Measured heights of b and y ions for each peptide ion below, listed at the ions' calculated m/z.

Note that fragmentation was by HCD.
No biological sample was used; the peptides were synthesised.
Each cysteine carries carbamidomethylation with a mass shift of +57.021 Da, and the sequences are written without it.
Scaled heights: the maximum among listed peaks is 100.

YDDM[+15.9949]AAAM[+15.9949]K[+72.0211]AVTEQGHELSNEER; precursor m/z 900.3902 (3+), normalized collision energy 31
175.119 = 42 "y1"
279.098 = 10 "b2"
304.162 = 14 "y2"
394.124 = 24 "b3"
535.747 = 10 "y9^2"
541.160 = 14 "b4"
551.215 = 1 "b9^2"
599.776 = 9 "y10^2"
612.197 = 9 "b5"
634.279 = 16 "y5"
636.268 = 8 "b11^2"
683.234 = 6 "b6"
714.821 = 36 "y12^2"
747.363 = 16 "y6"
754.271 = 5 "b7"
764.355 = 33 "y13^2"
799.874 = 18 "y14^2"
815.342 = 2 "b14^2"
876.406 = 22 "y7"
899.932 = 100 "y15^2"
973.450 = 11 "y16^2"
1008.968 = 30 "y17^2"
1013.465 = 3 "y8"
1044.487 = 9 "y18^2"
1070.486 = 13 "y9"
1080.005 = 18 "y19^2"
1101.423 = 2 "b9"
1198.545 = 16 "y10"
1271.528 = 3 "b11"
1327.587 = 7 "y11"
1428.635 = 19 "y12"
1527.703 = 10 "y13"
1598.740 = 1 "y14"

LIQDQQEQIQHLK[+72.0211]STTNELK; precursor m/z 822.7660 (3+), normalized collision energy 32
147.113 = 49 "y1"
227.175 = 100 "b2"
260.197 = 61 "y2"
355.234 = 38 "b3"
389.239 = 7 "y3"
396.709 = 3 "y7^2"
470.261 = 13 "b4"
496.767 = 1 "y8^2"
503.282 = 14 "y4"
553.309 = 4 "y9^2"
598.320 = 8 "b5"
604.330 = 21 "y5"
621.838 = 30 "y10^2"
681.344 = 2 "b11^2"
685.867 = 19 "y11^2"
705.378 = 12 "y6"
726.378 = 7 "b6"
737.886 = 2 "b12^2"
742.409 = 58 "y12^2"
792.410 = 74 "y7"
806.439 = 26 "y13^2"
855.421 = 6 "b7"
870.960 = 46 "y14^2"
934.989 = 24 "y15^2"
983.479 = 17 "b8"
992.526 = 54 "y8"
999.019 = 14 "y16^2"
1039.529 = 7 "b17^2"
1056.532 = 95 "y17^2"
1096.563 = 5 "b9"
1104.051 = 18 "b18^2"
1105.610 = 37 "y9"
1120.561 = 50 "y18^2"
1177.103 = 5 "y19^2"
1224.622 = 7 "b10"
1242.669 = 27 "y10"
1370.727 = 13 "y11"
1483.812 = 9 "y12"
1611.870 = 3 "y13"
1740.913 = 5 "y14"
1964.008 = 1 "b16"

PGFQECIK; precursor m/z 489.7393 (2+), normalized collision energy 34
147.113 = 20 "y1"
155.081 = 40 "b2"
260.197 = 9 "y2"
275.139 = 1 "y4^2"
302.150 = 10 "b3"
412.702 = 1 "y6^2"
420.228 = 26 "y3"
430.208 = 14 "b4"
441.213 = 1 "y7^2"
549.270 = 23 "y4"
559.251 = 12 "b5"
677.329 = 19 "y5"
719.282 = 10 "b6"
824.397 = 30 "y6"
832.366 = 1 "b7"
881.419 = 100 "y7"

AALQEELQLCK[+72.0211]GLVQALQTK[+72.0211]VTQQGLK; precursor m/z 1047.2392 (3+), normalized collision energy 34
143.081 = 10 "b2"
147.113 = 24 "y1"
256.166 = 16 "b3"
317.218 = 28 "y3"
384.224 = 9 "b4"
445.277 = 28 "y4"
513.267 = 25 "b5"
573.336 = 25 "y5"
642.309 = 35 "b6"
674.383 = 100 "y6"
755.393 = 48 "b7"
773.452 = 74 "y7"
883.452 = 26 "b8"
912.980 = 16 "b16^2"
973.568 = 41 "y8"
996.536 = 42 "b9"
1074.615 = 75 "y9"
1202.674 = 47 "y10"
1315.758 = 35 "y11"
1386.795 = 33 "y12"
1514.854 = 24 "y13"
1613.922 = 14 "y14"

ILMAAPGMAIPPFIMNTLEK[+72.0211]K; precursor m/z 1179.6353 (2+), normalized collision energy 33
147.113 = 3 "y1"
227.175 = 28 "b2"
347.229 = 15 "y2"
358.216 = 16 "b3"
429.253 = 8 "b4"
476.271 = 4 "y3"
500.290 = 5 "b5"
589.356 = 3 "y4"
654.364 = 4 "b7"
690.403 = 8 "y5"
695.376 = 11 "y11^2"
787.437 = 3 "y13^2"
804.446 = 10 "y6"
856.442 = 4 "b9"
935.487 = 13 "y7"
1048.571 = 6 "y8"
1195.639 = 3 "y9"
1292.692 = 13 "y10"
1389.745 = 100 "y11"
1502.829 = 6 "y12"
1858.981 = 5 "y16"

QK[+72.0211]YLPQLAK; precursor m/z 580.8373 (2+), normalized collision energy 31
147.113 = 39 "y1"
218.150 = 22 "y2"
230.150 = 1 "y4^2"
278.676 = 1 "y5^2"
329.182 = 20 "b2"
331.234 = 19 "y3"
351.695 = 4 "b5^2"
415.724 = 1 "b6^2"
459.293 = 6 "y4"
492.245 = 9 "b3"
516.808 = 2 "y8^2"
556.345 = 100 "y5"
605.329 = 8 "b4"
669.429 = 19 "y6"
830.441 = 2 "b6"
832.493 = 39 "y7"
943.525 = 1 "b7"
1014.562 = 2 "b8"
1032.609 = 2 "y8"

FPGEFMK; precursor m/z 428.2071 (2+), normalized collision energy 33
147.113 = 43 "y1"
245.128 = 5 "b2"
278.153 = 28 "y2"
302.150 = 1 "b3"
306.147 = 2 "y5^2"
354.673 = 87 "y6^2"
425.222 = 29 "y3"
431.193 = 60 "b4"
554.264 = 12 "y4"
578.261 = 2 "b5"
611.286 = 100 "y5"
708.339 = 62 "y6"

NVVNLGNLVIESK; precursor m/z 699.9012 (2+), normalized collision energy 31
147.113 = 13 "y1"
214.119 = 100 "b2"
234.145 = 20 "y2"
313.187 = 33 "b3"
363.187 = 14 "y3"
427.230 = 12 "b4"
476.271 = 19 "y4"
540.314 = 11 "b5"
543.811 = 1 "y10^2"
575.340 = 13 "y5"
593.346 = 1 "y11^2"
597.336 = 2 "b6"
688.424 = 4 "y6"
802.467 = 7 "y7"
824.462 = 4 "b8"
859.488 = 36 "y8"
923.531 = 2 "b9"
972.572 = 18 "y9"
1036.615 = 1 "b10"
1086.615 = 35 "y10"
1185.684 = 27 "y11"
1284.752 = 1 "y12"

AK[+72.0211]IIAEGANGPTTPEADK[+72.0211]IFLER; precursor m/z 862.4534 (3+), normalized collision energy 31
175.119 = 18 "y1"
209.126 = 1 "y3^2"
272.160 = 100 "b2"
304.162 = 12 "y2"
339.203 = 1 "y5^2"
349.708 = 1 "b6^2"
378.219 = 1 "b7^2"
385.245 = 61 "b3"
417.246 = 17 "y3"
439.261 = 1 "y6^2"
470.759 = 1 "b9^2"
498.329 = 12 "b4"
499.269 = 10 "b10^2"
547.796 = 1 "b11^2"
564.314 = 31 "y4"
569.366 = 8 "b5"
596.814 = 1 "y9^2"
645.340 = 34 "y10^2"
677.398 = 13 "y5"
695.864 = 6 "y11^2"
698.408 = 8 "b6"
746.388 = 1 "y12^2"
755.430 = 3 "b7"
794.914 = 3 "y13^2"
797.410 = 1 "b16^2"
823.425 = 2 "y14^2"
826.467 = 7 "b8"
877.514 = 11 "y6"
940.510 = 1 "b9"
992.541 = 5 "y7"
997.531 = 4 "b10"
1008.997 = 1 "y18^2"
1063.578 = 4 "y8"
1289.674 = 1 "y10"